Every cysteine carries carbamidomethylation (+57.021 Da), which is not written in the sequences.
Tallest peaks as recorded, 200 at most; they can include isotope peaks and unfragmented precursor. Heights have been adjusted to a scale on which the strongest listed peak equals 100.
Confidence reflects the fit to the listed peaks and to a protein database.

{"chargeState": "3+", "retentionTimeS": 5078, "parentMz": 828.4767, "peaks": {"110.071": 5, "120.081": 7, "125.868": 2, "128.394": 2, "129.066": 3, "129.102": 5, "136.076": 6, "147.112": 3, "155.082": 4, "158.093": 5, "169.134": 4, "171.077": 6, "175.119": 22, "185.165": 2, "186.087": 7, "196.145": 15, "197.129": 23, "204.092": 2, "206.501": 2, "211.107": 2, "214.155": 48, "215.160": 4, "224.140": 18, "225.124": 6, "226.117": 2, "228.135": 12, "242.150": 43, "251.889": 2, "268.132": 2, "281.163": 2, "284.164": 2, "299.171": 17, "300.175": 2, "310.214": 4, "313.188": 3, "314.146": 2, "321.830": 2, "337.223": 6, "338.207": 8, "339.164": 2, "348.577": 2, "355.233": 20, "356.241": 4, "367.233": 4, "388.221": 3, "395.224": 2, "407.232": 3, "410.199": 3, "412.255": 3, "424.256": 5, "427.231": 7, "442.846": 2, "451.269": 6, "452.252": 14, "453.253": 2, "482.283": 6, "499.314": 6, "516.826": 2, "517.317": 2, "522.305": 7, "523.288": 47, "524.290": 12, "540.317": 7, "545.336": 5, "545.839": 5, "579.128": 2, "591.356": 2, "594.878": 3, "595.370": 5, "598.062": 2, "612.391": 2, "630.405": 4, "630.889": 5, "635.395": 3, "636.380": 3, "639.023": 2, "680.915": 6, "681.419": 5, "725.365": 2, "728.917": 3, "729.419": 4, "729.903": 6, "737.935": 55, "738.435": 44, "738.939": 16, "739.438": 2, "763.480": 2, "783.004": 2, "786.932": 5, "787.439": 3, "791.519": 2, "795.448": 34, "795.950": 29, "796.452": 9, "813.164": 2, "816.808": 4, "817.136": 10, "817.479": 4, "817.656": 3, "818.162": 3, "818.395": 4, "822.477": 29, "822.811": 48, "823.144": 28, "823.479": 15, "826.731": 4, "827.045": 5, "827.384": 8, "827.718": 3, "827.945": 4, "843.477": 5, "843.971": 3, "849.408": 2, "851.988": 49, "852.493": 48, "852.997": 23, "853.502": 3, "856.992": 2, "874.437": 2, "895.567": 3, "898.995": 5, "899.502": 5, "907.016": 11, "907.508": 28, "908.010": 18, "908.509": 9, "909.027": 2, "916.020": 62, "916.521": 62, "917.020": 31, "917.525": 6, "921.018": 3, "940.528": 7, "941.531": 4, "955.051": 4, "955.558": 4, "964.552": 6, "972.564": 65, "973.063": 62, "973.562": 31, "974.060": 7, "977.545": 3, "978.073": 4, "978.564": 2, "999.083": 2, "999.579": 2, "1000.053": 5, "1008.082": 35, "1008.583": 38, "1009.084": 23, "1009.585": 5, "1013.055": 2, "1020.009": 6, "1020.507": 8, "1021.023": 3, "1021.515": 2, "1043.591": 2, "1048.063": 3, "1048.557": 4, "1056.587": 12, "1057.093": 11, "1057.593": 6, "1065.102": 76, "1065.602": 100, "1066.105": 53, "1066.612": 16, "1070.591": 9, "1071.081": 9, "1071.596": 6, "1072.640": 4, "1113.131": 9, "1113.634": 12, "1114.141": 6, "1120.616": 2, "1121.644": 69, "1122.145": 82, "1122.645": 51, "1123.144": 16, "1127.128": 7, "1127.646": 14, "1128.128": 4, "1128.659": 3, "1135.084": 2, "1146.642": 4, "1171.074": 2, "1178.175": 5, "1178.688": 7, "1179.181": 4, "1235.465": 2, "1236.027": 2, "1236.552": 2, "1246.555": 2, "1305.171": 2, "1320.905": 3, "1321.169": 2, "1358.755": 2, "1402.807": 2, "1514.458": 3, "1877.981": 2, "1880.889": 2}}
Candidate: QLINALQIN(deam)NTAVGHALVLPARR (confidence 0.95)
Mods: deamidation on N9 | Formula: C109H187N35O31 | Explained intensity: 82% | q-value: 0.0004 | Protein: Collagen alpha-3(VI) chain (Col6a3, E9PWQ3) | Protein positions: 2547-2569 | Protein's organism: Mus musculus | Order not shown by the fragments: T11-A12, H15-V18, P20-R22
Peak annotations: y20++ isotope at 1065.602; y21++ isotope at 1122.145; y20++ at 1065.102; y21++ at 1121.644; y18++ at 972.564; y17++ isotope at 916.521; y18++ isotope at 973.063; y17++ at 916.020; y14++ at 737.935; y20++ 2nd isotope at 1066.105; y21++ 2nd isotope at 1122.645; y16++ at 851.988; precursor-H2O+++ isotope at 822.811; a2 at 214.155; y16++ isotope at 852.493; b5-NH3 at 523.288; y14++ isotope at 738.435; b2 at 242.150; y19++ isotope at 1008.583; y19++ at 1008.082; y15++ at 795.448; y18++ 2nd isotope at 973.562; y17++ 2nd isotope at 917.020; precursor-H2O+++ at 822.477; y15++ isotope at 795.950; precursor-H2O+++ 2nd isotope at 823.144; y17-NH3++ at 907.508; y16++ 2nd isotope at 852.997; y19++ 2nd isotope at 1009.084; y1 at 175.119; b3 at 355.233; y17-NH3++ isotope at 908.010; b2-H2O at 224.140; internal-INA at 299.171; y21++ 3rd isotope at 1123.144; y14++ 2nd isotope at 738.939; y20++ 3rd isotope at 1066.612; precursor-H2O+++ 3rd isotope at 823.479; b4-NH3 at 452.252; y20-NH3++ at 1056.587; internal-IN at 228.135; b5-NH3 isotope at 524.290; y21-NH3++ isotope at 1113.634; y17-H2O++ at 907.016; y20-NH3++ isotope at 1057.093; y17-NH3++ 2nd isotope at 908.509; y15++ 2nd isotope at 796.452; y21-NH3++ at 1113.131; b3-NH3 at 338.207; internal-NALQ at 427.231; b5-H2O at 522.305; y18++ 3rd isotope at 974.060; b5 at 540.317; internal-NA at 186.087; y13++ at 680.915; b2-NH3 at 225.124; y17++ 3rd isotope at 917.525; b3-H2O at 337.223; y4 at 499.314; y4-NH3 at 482.283; y20-NH3++ 2nd isotope at 1057.593; b4-H2O at 451.269; y21-NH3++ 2nd isotope at 1114.141; y1-NH3 at 158.093; y10++ at 545.336; y19++ 3rd isotope at 1009.585; Imm-H at 110.071; y5-NH3 at 595.370; y22++ at 1178.175; y16-NH3++ at 843.477; y13++ isotope at 681.419; y15-NH3++ at 786.932; y10++ isotope at 545.839; internal-VLP at 310.214; y14-NH3++ at 729.419; b22-NH3++ at 1146.642; y10-NH3 at 1072.640; b3 isotope at 356.241; a2 isotope at 215.160; b6-H2O at 635.395; y15-NH3++ isotope at 787.439; internal-ALQ at 313.188; y16++ 3rd isotope at 853.502; y11++ at 594.878; internal-LINA at 412.255; b6-NH3 at 636.380; y14++ 3rd isotope at 739.438; b4-NH3 isotope at 453.253; y5 at 612.391; y19-H2O++ at 999.083; y19-H2O++ isotope at 999.579; internal-INA isotope at 300.175; y9++ at 516.826

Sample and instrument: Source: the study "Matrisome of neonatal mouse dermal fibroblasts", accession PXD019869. The sample was sourced from Mus musculus. Recorded for this sample: material: extracellular matrix deposited by neonatal dermal fibroblasts; genotype: wild type; extract: decellularized matrix, urea solubilized, deglycosylated, Lys-C/trypsin digest. The proteins underwent trypsin digestion. The spectra were recorded on LTQ Orbitrap Velos.